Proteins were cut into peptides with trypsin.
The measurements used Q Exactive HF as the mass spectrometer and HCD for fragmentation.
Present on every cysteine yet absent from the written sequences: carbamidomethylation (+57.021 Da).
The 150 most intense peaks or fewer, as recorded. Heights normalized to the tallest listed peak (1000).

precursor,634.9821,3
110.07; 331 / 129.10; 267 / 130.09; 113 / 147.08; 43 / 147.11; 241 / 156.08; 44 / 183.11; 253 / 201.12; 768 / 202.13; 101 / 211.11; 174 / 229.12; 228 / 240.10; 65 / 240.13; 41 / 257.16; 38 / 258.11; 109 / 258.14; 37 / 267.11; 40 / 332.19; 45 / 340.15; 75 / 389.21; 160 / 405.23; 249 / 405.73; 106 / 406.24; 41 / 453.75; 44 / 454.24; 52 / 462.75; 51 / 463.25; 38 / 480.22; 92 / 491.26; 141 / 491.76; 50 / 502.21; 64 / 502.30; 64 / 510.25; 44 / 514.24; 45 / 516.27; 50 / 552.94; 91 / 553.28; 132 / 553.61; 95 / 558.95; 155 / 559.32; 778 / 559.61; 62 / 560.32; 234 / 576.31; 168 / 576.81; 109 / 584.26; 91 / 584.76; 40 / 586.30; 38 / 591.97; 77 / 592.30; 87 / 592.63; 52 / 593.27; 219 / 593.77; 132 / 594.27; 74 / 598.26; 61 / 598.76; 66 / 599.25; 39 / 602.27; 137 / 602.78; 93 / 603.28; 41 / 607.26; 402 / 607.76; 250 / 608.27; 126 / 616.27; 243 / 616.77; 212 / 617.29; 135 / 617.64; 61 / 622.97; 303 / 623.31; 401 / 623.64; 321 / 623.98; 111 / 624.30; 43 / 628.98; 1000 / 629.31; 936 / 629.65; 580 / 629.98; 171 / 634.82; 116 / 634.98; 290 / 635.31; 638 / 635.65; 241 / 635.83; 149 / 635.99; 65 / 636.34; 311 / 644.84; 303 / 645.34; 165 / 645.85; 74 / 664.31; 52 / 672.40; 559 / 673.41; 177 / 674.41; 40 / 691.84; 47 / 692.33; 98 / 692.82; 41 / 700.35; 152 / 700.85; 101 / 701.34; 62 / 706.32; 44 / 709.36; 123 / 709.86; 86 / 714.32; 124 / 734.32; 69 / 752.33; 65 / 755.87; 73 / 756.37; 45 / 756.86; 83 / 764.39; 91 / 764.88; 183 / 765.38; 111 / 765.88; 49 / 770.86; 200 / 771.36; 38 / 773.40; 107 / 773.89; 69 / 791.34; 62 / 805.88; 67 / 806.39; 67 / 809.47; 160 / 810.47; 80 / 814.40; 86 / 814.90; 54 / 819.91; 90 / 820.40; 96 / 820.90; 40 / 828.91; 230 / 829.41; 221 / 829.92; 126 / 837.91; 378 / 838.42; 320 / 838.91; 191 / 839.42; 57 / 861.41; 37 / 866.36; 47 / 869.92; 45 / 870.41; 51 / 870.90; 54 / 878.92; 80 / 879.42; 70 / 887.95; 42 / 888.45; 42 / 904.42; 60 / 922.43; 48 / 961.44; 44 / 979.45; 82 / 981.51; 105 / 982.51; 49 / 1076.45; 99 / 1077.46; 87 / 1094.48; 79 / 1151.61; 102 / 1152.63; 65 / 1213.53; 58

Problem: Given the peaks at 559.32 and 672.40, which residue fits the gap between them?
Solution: The difference is 113.08, which corresponds to leucine or isoleucine (L/I), residue mass 113.08.

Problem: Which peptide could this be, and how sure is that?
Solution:
- EVEQEHGLGN(+0.98)HIGLGGQK - 0.99

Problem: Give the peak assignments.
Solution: 110.07 = immonium H, 129.10 = y1-18, 130.09 = y1-17, 147.11 = y1, 201.12 = a2, 202.13 = a2 isotope, 211.11 = b2-18, 229.12 = b2, 240.10 = EQ-18 internal, 257.16 = y2-18, 258.11 = EQ internal, 258.14 = y2-17, 267.11 = EH internal, 332.19 = y3, 340.15 = b3-18, 389.21 = y4, 405.23 = y8^2, 405.73 = y8^2 isotope, 406.24 = y8^2 2nd isotope, 454.24 = y9-17^2, 462.75 = y9^2, 463.25 = y9^2 isotope, 491.26 = y10^2, 502.30 = y5, 558.95 = y16^3, 559.32 = y6, 560.32 = y6 isotope, 576.31 = y12^2, 576.81 = y12^2 isotope, 591.97 = y17^3, 592.30 = y17^3 isotope, 607.26 = b11-18^2, 607.76 = b11-18^2 isotope, 608.27 = b11-18^2 2nd isotope, 616.27 = b11^2, 616.77 = b11^2 isotope, 628.98 = precursor-18^3, 629.31 = precursor-18^3 isotope, 629.65 = precursor-18^3 2nd isotope, 629.98 = precursor-18^3 3rd isotope, 634.98 = precursor^3, 635.31 = precursor^3 isotope, 644.84 = y13^2, 645.34 = y13^2 isotope, 664.31 = b12-17^2, 672.40 = y7, 673.41 = y7 isotope, 674.41 = y7 2nd isotope, 692.33 = b13-18^2, 692.82 = b13-18^2 isotope, 700.35 = y14-18^2, 700.85 = y14-18^2 isotope, 709.36 = y14^2, 709.86 = y14^2 isotope, 734.32 = b6-18, 752.33 = b6, 764.39 = y15-18^2, 764.88 = y15-17^2, 765.38 = y15-17^2 isotope, 773.40 = y15^2, 791.34 = b7-18, 805.88 = b16-18^2, 806.39 = b16-18^2 isotope, 809.47 = y8, 828.91 = y16-18^2, 829.41 = y16-18^2 isotope, 837.91 = y16^2, 838.42 = y16^2 isotope, 838.91 = y16^2 2nd isotope, 839.42 = y16^2 3rd isotope, 869.92 = b17-18^2, 878.92 = b17^2, 879.42 = b17^2 isotope, 904.42 = b8-18, 922.43 = b8, 961.44 = b9-18, 979.45 = b9, 981.51 = y10, 982.51 = y10 isotope, 1076.45 = b10-18, 1077.46 = b10-18 isotope, 1094.48 = b10, 1151.61 = y12, 1213.53 = b11-18